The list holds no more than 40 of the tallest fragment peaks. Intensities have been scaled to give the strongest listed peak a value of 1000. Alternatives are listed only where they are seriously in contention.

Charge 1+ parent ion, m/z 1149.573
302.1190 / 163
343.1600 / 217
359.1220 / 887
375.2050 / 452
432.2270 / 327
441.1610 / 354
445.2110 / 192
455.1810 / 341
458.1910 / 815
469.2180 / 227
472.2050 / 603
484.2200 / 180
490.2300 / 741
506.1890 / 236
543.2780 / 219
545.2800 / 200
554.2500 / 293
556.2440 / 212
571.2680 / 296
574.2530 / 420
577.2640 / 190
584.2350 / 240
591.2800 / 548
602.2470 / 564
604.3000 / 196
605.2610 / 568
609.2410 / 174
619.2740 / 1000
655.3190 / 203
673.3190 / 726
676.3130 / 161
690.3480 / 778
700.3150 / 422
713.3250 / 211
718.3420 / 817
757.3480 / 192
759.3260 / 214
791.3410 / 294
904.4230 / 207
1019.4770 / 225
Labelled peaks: 432.2270 [y3 +WNL], 375.2050 [b3 +FLN], 490.2300 [b4 +D], 619.2740 [b5 +E], 718.3420 [b6 +V], 904.4230 [b7 +W], 757.3480 [y6-H2O], 602.2470 [b5-NH3], 591.2800 [a5], 690.3480 [a6], 343.1600 [LND internal], 359.1220 [NDE internal], 458.1910 [NDEV internal], 472.2050 [LNDE internal]
Suggested sequence: FLNDEVWNL
Confidence: 99%
Modified residues: none | Molecular formula: C54H76N12O16 | Calculated monoisotopic mass: 1148.5502 Da | Explained intensity: 53% | Cleavages seen: 5 of 8 | Protein: Quinone oxidoreductase-like protein 1 (CRYZL1, O95825) | Residues: 284-292

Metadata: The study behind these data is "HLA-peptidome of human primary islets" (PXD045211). Organism of origin: Homo sapiens. Recorded for this sample: material: pancreatic islets; clinical group: non-diabetic donor; treatment: none (untreated); extract: HLA class I-bound peptides (W6/32 immunoprecipitation). Sample preparation did not include digestion with a protease. Mass spectrometer: timsTOF SCP.